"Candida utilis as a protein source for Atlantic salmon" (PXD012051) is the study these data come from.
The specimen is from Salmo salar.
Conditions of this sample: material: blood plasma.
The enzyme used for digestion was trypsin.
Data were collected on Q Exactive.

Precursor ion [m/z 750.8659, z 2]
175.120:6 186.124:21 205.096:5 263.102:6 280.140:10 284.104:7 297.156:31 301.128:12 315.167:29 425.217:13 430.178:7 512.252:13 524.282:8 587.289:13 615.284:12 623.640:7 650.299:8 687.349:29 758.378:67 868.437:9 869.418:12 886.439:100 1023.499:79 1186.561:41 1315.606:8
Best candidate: GKEYHQAYVSYR, 0.99
Mods: none
Formula: C68H97N19O20
Protein: Alpha-2-macroglobulin isoform X2 (LOC106612536, A0ABM3FAW6)
Observed mass: 1499.717 Da
Order not fixed by the main ion series: G1-K2, S10-Y11
Assigned peaks: 175.120 y1, 186.124 b2, 297.156 b3-H2O, 301.128 int YH, 315.167 b3, 425.217 y3, 512.252 y8 2+, 524.282 y4, 587.289 a5, 615.284 b5, 687.349 y5, 758.378 y6, 868.437 y7-H2O, 869.418 y7-NH3, 886.439 y7, 1023.499 y8, 1186.561 y9, 1315.606 y10